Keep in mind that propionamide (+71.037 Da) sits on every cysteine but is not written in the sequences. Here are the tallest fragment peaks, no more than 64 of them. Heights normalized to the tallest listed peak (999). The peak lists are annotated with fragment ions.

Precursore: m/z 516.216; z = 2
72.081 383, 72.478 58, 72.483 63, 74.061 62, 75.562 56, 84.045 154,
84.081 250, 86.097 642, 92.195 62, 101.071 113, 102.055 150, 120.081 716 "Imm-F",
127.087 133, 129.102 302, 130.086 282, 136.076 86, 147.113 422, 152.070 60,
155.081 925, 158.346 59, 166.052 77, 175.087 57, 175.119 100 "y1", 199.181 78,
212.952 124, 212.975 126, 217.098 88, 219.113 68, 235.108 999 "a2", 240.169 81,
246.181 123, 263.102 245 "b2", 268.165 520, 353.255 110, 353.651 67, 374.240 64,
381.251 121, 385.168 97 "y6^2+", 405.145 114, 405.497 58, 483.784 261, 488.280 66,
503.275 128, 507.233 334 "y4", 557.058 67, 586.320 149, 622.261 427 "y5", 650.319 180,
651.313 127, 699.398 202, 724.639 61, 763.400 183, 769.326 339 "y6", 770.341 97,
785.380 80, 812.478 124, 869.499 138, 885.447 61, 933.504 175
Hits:
#1 DFFDCASR (very likely)
Modifications: only the fixed ones | Formula: C44H62N12O15S | Calculated monoisotopic mass: 1030.4178 Da | Matched intensity: 28% | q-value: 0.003 | Organism: Bos taurus | Order taken from the database: D1-F2, C5-S7

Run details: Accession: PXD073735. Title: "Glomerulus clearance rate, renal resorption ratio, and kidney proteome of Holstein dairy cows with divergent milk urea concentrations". Organism of origin: Bos taurus. Conditions of this sample: strain: German Holstein; material: kidney cortex and medulla; medium: total mixed ration, 15% crude protein. Protease used: trypsin. The data come from Q Exactive HF.